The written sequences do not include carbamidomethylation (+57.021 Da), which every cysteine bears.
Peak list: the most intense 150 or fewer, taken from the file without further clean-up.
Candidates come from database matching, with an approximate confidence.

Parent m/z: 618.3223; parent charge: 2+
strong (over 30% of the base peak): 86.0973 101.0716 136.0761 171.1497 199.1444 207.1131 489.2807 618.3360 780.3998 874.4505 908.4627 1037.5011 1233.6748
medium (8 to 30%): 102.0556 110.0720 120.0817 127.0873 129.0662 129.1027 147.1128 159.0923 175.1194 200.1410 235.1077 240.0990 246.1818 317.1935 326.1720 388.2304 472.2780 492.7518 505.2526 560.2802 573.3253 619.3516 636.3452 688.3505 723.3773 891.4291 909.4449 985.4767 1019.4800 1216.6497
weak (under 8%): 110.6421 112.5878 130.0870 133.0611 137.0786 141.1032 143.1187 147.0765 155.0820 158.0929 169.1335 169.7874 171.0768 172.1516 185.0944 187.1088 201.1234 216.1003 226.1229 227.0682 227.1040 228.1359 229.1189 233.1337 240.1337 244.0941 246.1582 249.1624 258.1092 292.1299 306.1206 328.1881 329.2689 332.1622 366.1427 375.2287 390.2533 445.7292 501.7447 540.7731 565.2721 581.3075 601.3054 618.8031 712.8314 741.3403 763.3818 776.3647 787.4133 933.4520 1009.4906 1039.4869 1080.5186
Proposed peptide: VVEQGSFTAAAR (0.99)
PTMs: none
Chemical formula: C53H86N16O18
Precursor mass error: -0.4 ppm
Matched intensity: 50%
Bonds covered: 10 of 11
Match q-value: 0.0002
Annotation:
mz,ion
175.1194,y1 +R
246.1582,y2 +A
317.1935,y3 +A
388.2304,y4 +A
489.2807,y5 +T
636.3452,y6 +F
723.3773,y7 +S
780.3998,y8 +G
908.4627,y9 +Q
1037.5011,y10 +E
199.1444,b2 +VV
328.1881,b3 +E
158.0929,y1-NH3
763.3818,y8-NH3
891.4291,y9-NH3
445.7292,y9-H2O^2
1019.4800,y10-H2O
560.2802,y11-NH3^2
171.1497,a2
201.1234,int. VE-CO
207.1131,int. SF-CO
229.1189,int. VE
235.1077,int. SF
240.0990,int. EQ-H2O
258.1092,int. EQ
292.1299,int. GSF
101.0716,imm(Q)
102.0556,imm(E)
120.0817,imm(F)
172.1516,a2 M+1

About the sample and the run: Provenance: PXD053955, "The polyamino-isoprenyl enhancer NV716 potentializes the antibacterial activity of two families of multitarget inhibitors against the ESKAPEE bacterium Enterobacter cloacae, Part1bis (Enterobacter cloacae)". The sample was prepared from Enterobacter cloacae. Recorded for this sample: strain: ATCC 23355; material: cell lysate; extract: streptavidin enrichment of click-labelled proteins. Proteins were digested with trypsin. Instrument for these spectra: Q Exactive Plus. Fragment m/z values are singly charged equivalents where a charge could be assigned, and as recorded otherwise.